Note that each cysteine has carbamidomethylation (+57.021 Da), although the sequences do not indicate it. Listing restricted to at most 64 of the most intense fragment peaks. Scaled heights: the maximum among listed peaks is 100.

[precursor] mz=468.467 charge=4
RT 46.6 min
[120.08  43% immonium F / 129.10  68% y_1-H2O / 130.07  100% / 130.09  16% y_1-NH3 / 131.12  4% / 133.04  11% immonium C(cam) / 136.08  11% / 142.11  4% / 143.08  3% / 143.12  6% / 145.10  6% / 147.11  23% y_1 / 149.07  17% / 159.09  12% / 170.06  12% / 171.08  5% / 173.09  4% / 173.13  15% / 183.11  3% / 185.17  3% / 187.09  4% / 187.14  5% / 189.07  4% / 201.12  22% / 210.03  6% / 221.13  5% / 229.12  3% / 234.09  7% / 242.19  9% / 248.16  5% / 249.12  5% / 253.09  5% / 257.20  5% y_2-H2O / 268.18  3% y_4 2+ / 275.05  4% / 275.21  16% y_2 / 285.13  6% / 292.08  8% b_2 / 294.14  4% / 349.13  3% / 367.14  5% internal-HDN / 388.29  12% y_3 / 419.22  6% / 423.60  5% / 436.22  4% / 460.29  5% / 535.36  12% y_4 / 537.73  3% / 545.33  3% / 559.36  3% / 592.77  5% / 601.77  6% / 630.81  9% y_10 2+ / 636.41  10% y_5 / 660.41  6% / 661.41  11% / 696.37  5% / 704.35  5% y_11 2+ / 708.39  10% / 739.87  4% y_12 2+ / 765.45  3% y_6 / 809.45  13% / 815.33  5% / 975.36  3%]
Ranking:
1) MCTAFHDNEETFLKK (near certain, 99%)
Modified residues: only the fixed ones
Chemical formula: C81H123N21O26S2
Monoisotopic mass: 1869.8390 Da
Intensity explained: 39%
Bonds covered: 10 of 14
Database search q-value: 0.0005
Cleavage: one end was not made by the enzyme
Residues whose order the peaks leave open: M1-C2, H6-E9

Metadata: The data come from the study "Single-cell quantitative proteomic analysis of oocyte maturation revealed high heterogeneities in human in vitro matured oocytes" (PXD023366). Derived from Homo sapiens. The sample: material: oocyte (single cell); time: metaphase II; treatment: in vitro maturation. The proteins were cleaved with trypsin. Fragmentation was carried out by HCD, with Q Exactive HF as the instrument.